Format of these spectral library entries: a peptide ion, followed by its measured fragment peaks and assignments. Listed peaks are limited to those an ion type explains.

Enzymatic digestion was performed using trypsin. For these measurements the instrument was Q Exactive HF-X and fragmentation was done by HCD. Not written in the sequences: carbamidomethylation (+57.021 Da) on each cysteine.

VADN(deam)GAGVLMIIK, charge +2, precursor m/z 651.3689
'129.104': 11 = y1-H2O
'130.088': 9 = y1-NH3
'143.120': 100 = a2
'147.115': 28 = y1
'171.115': 85 = b2
'187.074': 10 = internal-AD
'199.183': 33 = internal-II-CO
'227.179': 22 = internal-II
'260.201': 28 = y2
'286.144': 31 = b3
'288.087': 9 = internal-DN(deam)G
'359.124': 10 = internal-ADN(deam)G
'373.286': 18 = y3
'504.329': 22 = y4
'617.415': 36 = y5
'716.482': 10 = y6
'773.506': 59 = y7
'844.546': 29 = y8
'901.567': 30 = y9
'1016.596': 43 = y10
'1131.623': 57 = y11
'1202.662': 20 = y12
Confidence: 99%